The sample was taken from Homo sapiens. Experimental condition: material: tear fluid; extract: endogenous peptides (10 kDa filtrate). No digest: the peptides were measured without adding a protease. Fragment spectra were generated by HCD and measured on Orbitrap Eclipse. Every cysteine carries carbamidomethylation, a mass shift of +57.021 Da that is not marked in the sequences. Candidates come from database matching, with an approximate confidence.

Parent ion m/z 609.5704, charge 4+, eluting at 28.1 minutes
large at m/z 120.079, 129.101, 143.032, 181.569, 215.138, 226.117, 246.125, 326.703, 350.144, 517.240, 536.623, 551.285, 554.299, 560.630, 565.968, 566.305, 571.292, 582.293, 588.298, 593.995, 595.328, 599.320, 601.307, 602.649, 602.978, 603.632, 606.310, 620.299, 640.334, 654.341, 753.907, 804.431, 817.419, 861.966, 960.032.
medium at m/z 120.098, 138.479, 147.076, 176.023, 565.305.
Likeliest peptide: KCLDPVDTPNPTRRKPGKCPV
Confidence in the match: 0.90
Elemental formula: C103H175N33O31S2 | Share of listed intensity explained: 25% | Bonds covered: 5 of 20 | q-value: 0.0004 | Source protein: Antileukoproteinase (SLPI, P03973) | Protein positions: 71-91 | Organism: Homo sapiens | Precursor neutral mass: 2434.252 Da
Annotation:
ion	m/z
y2	215.138
b4	517.240
y14^3+	536.623
y17^3+	640.334
y13^2+	753.907
y14^2+	804.431
b14-NH3^2+	817.419
y15^2+	861.966
y17^2+	960.032